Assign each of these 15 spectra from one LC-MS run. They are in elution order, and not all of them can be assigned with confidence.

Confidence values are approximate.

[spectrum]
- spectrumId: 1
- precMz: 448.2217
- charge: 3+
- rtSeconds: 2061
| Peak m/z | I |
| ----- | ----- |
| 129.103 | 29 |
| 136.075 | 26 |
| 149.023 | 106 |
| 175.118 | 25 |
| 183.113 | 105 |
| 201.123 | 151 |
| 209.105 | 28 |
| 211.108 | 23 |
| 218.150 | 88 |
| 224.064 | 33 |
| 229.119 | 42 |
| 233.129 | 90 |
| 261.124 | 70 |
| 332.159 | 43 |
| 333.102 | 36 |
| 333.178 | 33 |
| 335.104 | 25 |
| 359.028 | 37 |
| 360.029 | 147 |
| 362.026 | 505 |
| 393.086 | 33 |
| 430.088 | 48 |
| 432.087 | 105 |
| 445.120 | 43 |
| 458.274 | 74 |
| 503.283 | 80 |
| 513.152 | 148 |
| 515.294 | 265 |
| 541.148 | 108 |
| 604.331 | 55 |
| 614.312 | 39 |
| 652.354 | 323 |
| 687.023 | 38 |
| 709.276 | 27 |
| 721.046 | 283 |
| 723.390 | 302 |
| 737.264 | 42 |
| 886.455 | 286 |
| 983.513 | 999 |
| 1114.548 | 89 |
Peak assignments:
| m/z | ion |
|---|---|
| 983.51 | y9 |
| 652.35 | y6 |
| 723.39 | y7 |
| 886.46 | y8 |
| 515.29 | y5 |
| 201.12 | a2 |
| 233.13 | int PY-CO |
| 1114.55 | y10 |
| 458.27 | y4 |
| 261.12 | int PY |
| 332.16 | int PYA |
| 229.12 | b2 |
| 209.11 | int AH |
| 136.08 | imm(Y) |
| 175.12 | y1 |
| 211.11 | b2-H2O |
Best match: EVMPYAHGPSVR (99%)
Explained intensity: 56%
Bonds covered: 8 of 11

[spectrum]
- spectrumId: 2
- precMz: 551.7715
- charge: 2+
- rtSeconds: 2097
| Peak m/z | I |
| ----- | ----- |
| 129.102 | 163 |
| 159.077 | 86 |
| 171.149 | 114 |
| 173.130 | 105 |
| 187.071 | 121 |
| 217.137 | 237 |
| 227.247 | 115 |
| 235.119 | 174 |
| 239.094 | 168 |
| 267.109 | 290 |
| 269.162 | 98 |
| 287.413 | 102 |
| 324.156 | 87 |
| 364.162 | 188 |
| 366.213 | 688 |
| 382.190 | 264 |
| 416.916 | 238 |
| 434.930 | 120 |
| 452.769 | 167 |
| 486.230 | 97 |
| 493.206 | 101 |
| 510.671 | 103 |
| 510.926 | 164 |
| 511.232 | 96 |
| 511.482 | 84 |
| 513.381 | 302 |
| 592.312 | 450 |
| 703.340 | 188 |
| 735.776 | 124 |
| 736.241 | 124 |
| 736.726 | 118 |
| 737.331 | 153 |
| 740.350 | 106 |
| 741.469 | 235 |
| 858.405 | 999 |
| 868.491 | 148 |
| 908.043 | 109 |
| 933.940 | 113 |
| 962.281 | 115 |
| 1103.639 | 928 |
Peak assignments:
| m/z | ion |
|---|---|
| 858.41 | y7 |
| 366.21 | y3 |
| 592.31 | y5 |
| 382.19 | b3 |
| 217.14 | a2 |
| 703.34 | y6-H2O |
| 364.16 | int HEP |
| 737.33 | b6 |
| 493.21 | int HEPE |
| 269.16 | y2 |
| 486.23 | b8 2+ |
| 511.23 | b4 |
| 324.16 | int PEP |
Best match: MIHEPEPHI (99%)
Explained intensity: 43%
Bonds covered: 6 of 8

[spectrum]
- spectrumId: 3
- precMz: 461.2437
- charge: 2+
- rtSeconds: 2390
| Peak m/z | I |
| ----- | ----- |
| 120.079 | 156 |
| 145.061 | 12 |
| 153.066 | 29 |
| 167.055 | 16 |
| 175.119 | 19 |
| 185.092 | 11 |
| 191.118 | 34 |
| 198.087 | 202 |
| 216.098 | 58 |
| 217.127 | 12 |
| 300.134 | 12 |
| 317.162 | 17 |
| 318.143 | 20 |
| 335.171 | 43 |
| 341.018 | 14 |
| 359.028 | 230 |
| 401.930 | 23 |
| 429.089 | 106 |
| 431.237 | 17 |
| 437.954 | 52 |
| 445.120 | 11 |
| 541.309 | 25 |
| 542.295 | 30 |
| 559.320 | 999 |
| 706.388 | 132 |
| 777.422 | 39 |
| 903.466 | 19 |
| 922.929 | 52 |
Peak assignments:
| m/z | ion |
|---|---|
| 559.32 | y5 |
| 198.09 | b3-H2O |
| 120.08 | imm(F) |
| 706.39 | y6 |
| 216.10 | b3 |
| 777.42 | y7 |
| 542.30 | y5-NH3 |
| 541.31 | y5-H2O |
| 175.12 | y1 |
| 145.06 | b2 |
| 185.09 | int PS |
Best match: GSAFPSISR (99%)
Explained intensity: 70%
Bonds covered: 4 of 8
Species: Homo sapiens

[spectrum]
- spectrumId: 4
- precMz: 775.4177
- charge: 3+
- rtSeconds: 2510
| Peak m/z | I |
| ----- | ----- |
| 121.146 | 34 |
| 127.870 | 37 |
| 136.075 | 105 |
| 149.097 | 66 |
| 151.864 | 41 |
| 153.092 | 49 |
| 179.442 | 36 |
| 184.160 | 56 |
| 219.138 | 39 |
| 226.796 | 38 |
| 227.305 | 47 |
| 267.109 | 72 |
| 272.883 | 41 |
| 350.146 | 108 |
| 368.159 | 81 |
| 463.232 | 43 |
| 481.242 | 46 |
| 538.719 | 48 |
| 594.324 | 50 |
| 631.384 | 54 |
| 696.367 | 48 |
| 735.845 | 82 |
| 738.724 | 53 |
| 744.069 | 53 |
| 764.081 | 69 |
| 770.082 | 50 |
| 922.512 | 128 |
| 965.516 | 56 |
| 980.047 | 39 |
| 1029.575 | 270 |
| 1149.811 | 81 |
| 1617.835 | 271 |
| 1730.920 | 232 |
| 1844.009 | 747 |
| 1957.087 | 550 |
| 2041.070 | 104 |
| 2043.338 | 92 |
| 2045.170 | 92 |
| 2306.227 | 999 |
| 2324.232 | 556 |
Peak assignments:
| m/z | ion |
|---|---|
| 1844.01 | y16 |
| 2324.23 | precursor |
| 1957.09 | b17 |
| 1617.84 | y14 |
| 1029.58 | y18 2+ |
| 1730.92 | y15 |
| 922.51 | y16 2+ |
| 350.15 | b3-H2O |
| 136.08 | imm(Y) |
| 368.16 | b3 |
| 267.11 | b2 |
| 594.32 | b5 |
| 481.24 | b4 |
| 463.23 | b4-H2O |
Best match: [Acetyl]-SHTILLVQPTKRPEGRTYAD (90%)
Explained intensity: 58%
Bonds covered: 6 of 19
Species: Homo sapiens

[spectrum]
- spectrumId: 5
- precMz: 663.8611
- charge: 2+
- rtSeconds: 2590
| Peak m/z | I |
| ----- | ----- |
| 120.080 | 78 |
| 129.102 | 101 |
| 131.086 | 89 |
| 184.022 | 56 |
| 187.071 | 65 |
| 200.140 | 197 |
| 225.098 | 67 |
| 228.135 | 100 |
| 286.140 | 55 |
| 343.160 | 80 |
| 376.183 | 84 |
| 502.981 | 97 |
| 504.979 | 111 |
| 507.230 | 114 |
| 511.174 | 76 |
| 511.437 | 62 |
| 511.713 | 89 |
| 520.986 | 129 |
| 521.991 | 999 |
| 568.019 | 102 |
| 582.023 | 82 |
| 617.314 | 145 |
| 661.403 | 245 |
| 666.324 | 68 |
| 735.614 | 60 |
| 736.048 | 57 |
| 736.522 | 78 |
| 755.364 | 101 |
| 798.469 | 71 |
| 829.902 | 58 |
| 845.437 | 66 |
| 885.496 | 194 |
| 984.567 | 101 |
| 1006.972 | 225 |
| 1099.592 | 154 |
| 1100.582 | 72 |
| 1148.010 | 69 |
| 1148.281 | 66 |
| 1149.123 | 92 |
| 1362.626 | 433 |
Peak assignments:
| m/z | ion |
|---|---|
| 661.40 | y5 |
| 200.14 | a2 |
| 885.50 | y7 |
| 1099.59 | y9 |
| 984.57 | y8 |
| 228.14 | b2 |
| 343.16 | b3 |
| 798.47 | y6 |
| 666.32 | b6 |
Best match: NIDVSHPIIYR (99%)
Explained intensity: 23%
Bonds covered: 5 of 10
Species: Homo sapiens

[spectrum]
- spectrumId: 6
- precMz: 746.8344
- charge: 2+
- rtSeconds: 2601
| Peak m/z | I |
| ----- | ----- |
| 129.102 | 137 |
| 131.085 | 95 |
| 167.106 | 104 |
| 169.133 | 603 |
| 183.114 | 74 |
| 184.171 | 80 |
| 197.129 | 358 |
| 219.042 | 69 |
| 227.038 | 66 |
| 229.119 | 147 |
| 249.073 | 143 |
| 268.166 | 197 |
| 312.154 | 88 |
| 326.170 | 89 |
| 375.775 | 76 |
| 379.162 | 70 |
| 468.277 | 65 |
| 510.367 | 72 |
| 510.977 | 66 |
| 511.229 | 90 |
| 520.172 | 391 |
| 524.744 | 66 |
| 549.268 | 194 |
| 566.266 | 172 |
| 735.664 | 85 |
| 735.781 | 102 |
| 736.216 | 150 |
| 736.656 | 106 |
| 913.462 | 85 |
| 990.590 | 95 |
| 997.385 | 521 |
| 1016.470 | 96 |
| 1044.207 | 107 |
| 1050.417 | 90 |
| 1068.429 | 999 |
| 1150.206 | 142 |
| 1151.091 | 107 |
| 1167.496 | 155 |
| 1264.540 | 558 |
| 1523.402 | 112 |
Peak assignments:
| m/z | ion |
|---|---|
| 1068.43 | y10 |
| 169.13 | int PV-CO |
| 1264.54 | y12 |
| 997.39 | y9 |
| 520.17 | y5 |
| 197.13 | int PV |
| 268.17 | int PVA |
| 1167.50 | y11 |
| 229.12 | b2 |
| 249.07 | y2 |
| 1050.42 | y10-H2O |
| 326.17 | b3 |
| 312.15 | int DPV |
| 219.04 | int CD |
Best match: LDPVAGYKEPACDD (90%)
Explained intensity: 63%
Bonds covered: 6 of 13
Species: Bos taurus

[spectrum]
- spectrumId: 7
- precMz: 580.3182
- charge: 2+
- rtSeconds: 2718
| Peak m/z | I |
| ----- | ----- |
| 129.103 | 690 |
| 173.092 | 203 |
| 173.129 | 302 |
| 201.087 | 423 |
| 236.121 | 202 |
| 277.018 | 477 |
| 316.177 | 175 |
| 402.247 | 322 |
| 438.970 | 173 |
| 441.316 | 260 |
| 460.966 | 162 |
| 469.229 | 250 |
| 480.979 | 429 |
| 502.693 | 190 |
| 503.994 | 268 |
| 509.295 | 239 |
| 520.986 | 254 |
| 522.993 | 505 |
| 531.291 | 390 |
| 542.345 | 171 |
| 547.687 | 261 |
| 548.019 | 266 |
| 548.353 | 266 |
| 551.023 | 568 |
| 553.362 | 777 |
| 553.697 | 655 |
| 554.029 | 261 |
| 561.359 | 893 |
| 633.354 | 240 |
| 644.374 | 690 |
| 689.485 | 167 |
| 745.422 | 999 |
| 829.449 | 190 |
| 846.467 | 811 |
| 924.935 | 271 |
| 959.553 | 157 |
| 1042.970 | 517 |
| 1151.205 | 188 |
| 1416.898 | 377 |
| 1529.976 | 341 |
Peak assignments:
| m/z | ion |
|---|---|
| 745.42 | y7 |
| 846.47 | y8 |
| 644.37 | y6 |
| 201.09 | b2 |
| 531.29 | y5 |
| 402.25 | y4 |
| 173.09 | a2 |
| 829.45 | y8-NH3 |
| 959.55 | y9 |
Best match: EALTTLEVAGR (99%)
Explained intensity: 28%
Bonds covered: 6 of 10
Species: Homo sapiens

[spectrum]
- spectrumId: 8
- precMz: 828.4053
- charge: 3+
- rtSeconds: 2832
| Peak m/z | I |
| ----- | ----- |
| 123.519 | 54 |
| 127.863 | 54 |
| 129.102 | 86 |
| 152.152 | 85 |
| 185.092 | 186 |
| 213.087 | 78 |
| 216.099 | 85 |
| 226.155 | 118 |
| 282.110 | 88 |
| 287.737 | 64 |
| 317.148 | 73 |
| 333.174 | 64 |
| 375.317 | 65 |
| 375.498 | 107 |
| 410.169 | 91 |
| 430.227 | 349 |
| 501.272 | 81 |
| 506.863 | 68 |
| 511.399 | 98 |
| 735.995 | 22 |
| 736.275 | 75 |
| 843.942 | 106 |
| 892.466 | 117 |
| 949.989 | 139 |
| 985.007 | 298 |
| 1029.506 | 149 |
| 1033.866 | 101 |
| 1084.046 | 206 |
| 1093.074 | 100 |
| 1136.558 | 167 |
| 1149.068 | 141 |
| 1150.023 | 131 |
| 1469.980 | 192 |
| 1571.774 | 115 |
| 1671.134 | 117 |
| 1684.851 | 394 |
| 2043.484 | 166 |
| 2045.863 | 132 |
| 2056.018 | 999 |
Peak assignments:
| m/z | ion |
|---|---|
| 2056.02 | y20 |
| 1684.85 | y16 |
| 430.23 | y4 |
| 985.01 | y19 2+ |
| 1084.05 | y21-NH3 2+ |
| 185.09 | a2 |
| 226.16 | int PK |
| 892.47 | y17 2+ |
| 1571.77 | y15 |
| 410.17 | b4-H2O |
| 282.11 | b3-H2O |
| 216.10 | int SQ |
| 501.27 | y5 |
| 213.09 | b2 |
| 333.17 | y3 |
Best match: DPSQSANVLGEAQKLNDSQAPKAD (90%)
Explained intensity: 57%
Bonds covered: 9 of 23
Species: Staphylococcus aureus

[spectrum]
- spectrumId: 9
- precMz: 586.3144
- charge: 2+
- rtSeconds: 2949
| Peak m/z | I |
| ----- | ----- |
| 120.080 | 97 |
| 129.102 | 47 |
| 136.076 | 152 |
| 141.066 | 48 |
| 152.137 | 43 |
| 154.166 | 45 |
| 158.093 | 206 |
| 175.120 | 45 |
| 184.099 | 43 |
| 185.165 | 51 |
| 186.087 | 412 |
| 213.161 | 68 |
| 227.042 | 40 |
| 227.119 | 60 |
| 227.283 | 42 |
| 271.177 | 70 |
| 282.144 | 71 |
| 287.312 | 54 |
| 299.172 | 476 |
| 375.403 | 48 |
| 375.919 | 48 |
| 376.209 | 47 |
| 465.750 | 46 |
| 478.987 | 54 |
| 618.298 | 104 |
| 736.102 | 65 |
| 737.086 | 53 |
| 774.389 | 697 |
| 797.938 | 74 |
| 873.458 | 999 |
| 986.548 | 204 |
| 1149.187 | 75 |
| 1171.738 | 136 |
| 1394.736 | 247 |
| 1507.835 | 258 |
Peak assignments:
| m/z | ion |
|---|---|
| 873.46 | y7 |
| 774.39 | y6 |
| 299.17 | b3 |
| 186.09 | b2 |
| 158.09 | a2 |
| 986.55 | y8 |
| 618.30 | y4 |
| 282.14 | b3-NH3 |
| 271.18 | a3 |
| 213.16 | int IV |
| 185.17 | int IV-CO |
| 175.12 | y1 |
Best match: NAIVGVWQER (99%)
Explained intensity: 65%
Bonds covered: 5 of 9

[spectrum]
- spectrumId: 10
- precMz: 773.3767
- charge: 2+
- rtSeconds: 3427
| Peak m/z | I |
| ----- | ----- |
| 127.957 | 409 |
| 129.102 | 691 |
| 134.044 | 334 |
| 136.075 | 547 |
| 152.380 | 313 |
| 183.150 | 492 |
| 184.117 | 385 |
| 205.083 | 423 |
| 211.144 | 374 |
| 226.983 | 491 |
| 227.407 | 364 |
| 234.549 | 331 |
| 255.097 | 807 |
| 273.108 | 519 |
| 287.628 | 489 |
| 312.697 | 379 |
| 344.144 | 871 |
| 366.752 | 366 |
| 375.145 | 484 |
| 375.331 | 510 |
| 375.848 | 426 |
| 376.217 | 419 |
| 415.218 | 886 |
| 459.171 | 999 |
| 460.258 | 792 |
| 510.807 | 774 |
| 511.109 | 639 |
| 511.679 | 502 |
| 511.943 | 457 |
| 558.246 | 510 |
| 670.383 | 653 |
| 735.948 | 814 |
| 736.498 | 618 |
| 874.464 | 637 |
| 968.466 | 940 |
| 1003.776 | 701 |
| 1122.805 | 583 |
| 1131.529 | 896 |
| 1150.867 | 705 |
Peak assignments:
| m/z | ion |
|---|---|
| 459.17 | b4 |
| 968.47 | b9 |
| 1131.53 | b10 |
| 415.22 | y4 |
| 344.14 | b3 |
| 255.10 | b2-H2O |
| 874.46 | y8 |
| 136.08 | imm(Y) |
| 273.11 | b2 |
| 205.08 | y2 |
| 134.04 | y1 |
Best match: [Acetyl]-TEADVNPKAYPLAD (99%)
Explained intensity: 35%
Bonds covered: 8 of 13
Species: Homo sapiens

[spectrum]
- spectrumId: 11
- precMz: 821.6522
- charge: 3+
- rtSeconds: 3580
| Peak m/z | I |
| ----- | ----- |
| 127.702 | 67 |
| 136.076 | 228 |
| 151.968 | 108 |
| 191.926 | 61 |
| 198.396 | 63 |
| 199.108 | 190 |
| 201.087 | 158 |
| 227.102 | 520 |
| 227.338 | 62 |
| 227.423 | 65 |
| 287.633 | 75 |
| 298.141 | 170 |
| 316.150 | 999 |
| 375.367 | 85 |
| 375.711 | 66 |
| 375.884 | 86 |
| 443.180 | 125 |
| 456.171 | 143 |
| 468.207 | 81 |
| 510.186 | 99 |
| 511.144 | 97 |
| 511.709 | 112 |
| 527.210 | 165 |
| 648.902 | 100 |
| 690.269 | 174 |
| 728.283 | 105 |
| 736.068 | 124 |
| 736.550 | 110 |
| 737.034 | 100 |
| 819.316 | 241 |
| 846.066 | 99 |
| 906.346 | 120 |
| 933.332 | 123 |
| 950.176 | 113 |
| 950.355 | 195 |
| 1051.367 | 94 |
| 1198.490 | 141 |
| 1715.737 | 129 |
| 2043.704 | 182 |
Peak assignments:
| m/z | ion |
|---|---|
| 316.15 | y3 |
| 227.10 | int EP |
| 819.32 | b7 |
| 136.08 | imm(Y) |
| 950.36 | b8 |
| 199.11 | int EP-CO |
| 690.27 | b6 |
| 298.14 | y3-H2O |
| 527.21 | b5 |
| 201.09 | y2-H2O |
| 456.17 | b4 |
| 443.18 | int PSEE |
| 933.33 | b8-NH3 |
| 510.19 | b5-NH3 |
Best match: PDNEAYEMPSEEGYQDYEPEA (90%)
Explained intensity: 59%
Bonds covered: 6 of 20
Species: Homo sapiens

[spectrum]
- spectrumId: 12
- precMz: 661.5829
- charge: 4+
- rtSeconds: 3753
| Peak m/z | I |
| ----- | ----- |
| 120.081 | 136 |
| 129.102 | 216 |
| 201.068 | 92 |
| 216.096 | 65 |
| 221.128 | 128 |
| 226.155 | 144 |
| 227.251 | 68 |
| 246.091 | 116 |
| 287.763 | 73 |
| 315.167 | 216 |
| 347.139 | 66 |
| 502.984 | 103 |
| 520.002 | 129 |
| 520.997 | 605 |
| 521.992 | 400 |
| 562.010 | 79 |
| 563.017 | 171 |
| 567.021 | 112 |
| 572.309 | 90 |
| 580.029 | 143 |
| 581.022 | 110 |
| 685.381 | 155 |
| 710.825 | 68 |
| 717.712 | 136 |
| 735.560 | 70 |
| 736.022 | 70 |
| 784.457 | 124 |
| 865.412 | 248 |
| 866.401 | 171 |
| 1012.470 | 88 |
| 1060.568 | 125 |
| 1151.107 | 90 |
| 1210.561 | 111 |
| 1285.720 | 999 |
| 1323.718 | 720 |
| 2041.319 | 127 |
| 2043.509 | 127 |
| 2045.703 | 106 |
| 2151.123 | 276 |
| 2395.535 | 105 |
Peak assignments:
| m/z | ion |
|---|---|
| 1285.72 | y11 |
| 315.17 | y3 |
| 120.08 | imm(F) |
| 1060.57 | y9 |
| 784.46 | y7 |
| 246.09 | b2 |
| 572.31 | y5 |
| 347.14 | b3 |
Best match: MNTFPTFKFEDPKFEVIEKPQA (90%)
Explained intensity: 26%
Bonds covered: 7 of 21
Species: Homo sapiens

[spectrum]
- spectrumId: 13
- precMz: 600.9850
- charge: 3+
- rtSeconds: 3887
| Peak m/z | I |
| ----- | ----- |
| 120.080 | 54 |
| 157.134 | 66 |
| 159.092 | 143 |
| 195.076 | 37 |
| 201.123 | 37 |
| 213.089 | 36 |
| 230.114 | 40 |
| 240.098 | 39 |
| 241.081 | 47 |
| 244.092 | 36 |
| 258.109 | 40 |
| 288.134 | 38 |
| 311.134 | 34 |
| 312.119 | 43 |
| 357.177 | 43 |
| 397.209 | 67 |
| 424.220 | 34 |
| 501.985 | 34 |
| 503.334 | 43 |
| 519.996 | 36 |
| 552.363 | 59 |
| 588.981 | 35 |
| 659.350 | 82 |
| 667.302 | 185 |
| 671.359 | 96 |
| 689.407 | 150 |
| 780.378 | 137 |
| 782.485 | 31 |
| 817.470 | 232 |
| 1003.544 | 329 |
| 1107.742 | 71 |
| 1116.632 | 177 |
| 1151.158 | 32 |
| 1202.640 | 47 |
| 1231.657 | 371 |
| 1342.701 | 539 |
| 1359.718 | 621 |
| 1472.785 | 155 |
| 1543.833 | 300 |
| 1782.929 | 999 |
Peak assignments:
| m/z | ion |
|---|---|
| 1359.72 | y10 |
| 1342.70 | y10-NH3 |
| 1231.66 | y9 |
| 1003.54 | y7 |
| 1543.83 | y12 |
| 817.47 | y6 |
| 667.30 | b6-H2O |
| 1116.63 | y8 |
| 1472.79 | y11 |
| 689.41 | y5 |
| 159.09 | imm(W) |
| 780.38 | b7-H2O |
| 671.36 | y10-H2O 2+ |
| 241.08 | b2-NH3 |
| 357.18 | int IQD |
| 503.33 | y4 |
| 312.12 | b3-NH3 |
| 258.11 | b2 |
| 230.11 | a2 |
| 240.10 | b2-H2O |
| 201.12 | y2-H2O |
| 244.09 | int QD |
| 311.13 | b3-H2O |
| 424.22 | b4-H2O |
Best match: QEAIQDLWQWRKSL (99%)
Explained intensity: 69%
Bonds covered: 9 of 13
Species: Homo sapiens

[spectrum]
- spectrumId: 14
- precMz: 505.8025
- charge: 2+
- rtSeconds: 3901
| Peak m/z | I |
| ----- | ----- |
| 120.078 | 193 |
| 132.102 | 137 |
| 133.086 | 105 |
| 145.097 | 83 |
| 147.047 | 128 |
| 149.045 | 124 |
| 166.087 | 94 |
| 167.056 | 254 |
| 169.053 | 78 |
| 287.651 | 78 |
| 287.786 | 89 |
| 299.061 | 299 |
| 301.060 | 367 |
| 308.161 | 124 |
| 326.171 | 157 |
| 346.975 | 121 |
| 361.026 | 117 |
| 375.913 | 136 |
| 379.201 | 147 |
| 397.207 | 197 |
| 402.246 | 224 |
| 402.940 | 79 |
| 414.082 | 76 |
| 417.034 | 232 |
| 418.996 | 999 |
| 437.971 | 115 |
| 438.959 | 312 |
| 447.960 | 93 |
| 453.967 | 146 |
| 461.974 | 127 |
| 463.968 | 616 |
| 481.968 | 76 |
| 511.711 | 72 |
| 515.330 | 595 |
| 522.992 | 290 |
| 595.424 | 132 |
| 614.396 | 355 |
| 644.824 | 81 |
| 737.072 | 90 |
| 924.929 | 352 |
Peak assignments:
| m/z | ion |
|---|---|
| 515.33 | y4 |
| 614.40 | y5 |
| 402.25 | y3 |
| 397.21 | b4 |
| 326.17 | b3 |
| 379.20 | b4-H2O |
| 308.16 | b3-H2O |
Best match: [Gln->pyro-Glu]-QITAVILNR (50%) / [Gln->pyro-Glu]-QITAVIINR (50%)

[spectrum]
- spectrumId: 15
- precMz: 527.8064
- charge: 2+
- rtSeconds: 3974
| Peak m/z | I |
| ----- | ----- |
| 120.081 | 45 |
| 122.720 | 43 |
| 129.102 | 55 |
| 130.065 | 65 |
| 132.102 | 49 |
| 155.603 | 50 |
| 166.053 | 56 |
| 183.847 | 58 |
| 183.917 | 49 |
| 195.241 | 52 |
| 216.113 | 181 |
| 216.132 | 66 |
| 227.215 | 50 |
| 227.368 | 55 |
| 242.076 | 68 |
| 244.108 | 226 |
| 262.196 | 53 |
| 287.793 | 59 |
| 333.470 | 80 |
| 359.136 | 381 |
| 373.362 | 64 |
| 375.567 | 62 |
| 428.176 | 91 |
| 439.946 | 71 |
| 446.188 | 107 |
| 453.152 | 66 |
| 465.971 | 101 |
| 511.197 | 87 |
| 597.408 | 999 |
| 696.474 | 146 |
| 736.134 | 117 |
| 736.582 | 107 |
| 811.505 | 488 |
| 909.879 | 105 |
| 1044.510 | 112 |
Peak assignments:
| m/z | ion |
|---|---|
| 597.41 | y5 |
| 811.51 | y7 |
| 359.14 | b3 |
| 244.11 | b2 |
| 216.11 | a2 |
| 696.47 | y6 |
Best match: GWDVPVILR (90%)
Explained intensity: 54%
Bonds covered: 3 of 8
Species: Homo sapiens

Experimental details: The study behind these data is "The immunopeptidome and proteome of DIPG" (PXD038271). The sample material stems from Homo sapiens. Immunopeptidomics of patient-derived diffuse intrinsic pontine glioma (DIPG) cell lines to find HLA class I-presented peptide targets for immunotherapy. Four HLA-A*02:01-positive cell lines were lysed and HLA complexes captured sequentially, first with the anti-HLA-A2 antibody BB7.2, then with the pan class I antibody W6/32, giving one run per antibody per line. Digestion enzyme: none used.